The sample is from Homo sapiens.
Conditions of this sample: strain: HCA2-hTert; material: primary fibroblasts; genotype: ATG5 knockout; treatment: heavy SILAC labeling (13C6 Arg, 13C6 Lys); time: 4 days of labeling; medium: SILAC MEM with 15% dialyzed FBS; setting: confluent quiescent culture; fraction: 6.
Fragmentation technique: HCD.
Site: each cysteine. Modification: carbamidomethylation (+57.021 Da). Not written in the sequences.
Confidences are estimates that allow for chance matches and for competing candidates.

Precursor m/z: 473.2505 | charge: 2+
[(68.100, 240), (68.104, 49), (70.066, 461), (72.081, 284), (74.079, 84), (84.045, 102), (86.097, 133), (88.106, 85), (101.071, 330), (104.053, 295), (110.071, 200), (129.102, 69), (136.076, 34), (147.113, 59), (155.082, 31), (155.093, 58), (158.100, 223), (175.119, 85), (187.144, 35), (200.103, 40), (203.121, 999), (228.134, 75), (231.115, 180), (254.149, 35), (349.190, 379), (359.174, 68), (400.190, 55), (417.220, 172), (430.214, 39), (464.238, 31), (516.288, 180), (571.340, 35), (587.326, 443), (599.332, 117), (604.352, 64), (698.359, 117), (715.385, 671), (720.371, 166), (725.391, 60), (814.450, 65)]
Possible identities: {"MVQAVNQR": "firm"}
Share of listed intensity explained: 61%
Species: Homo sapiens
Peak annotations: 72.081 immonium V; 84.045 immonium Q-17; 101.071 immonium Q; 104.053 immonium M; 175.119 y(1); 200.103 int QA; 203.121 a(2); 228.134 int VQ; 231.115 b(2); 359.174 b(3); 400.190 y(3)-17; 417.220 y(3); 430.214 b(4); 516.288 y(4); 587.326 y(5); 698.359 y(6)-17; 715.385 y(6); 814.450 y(7)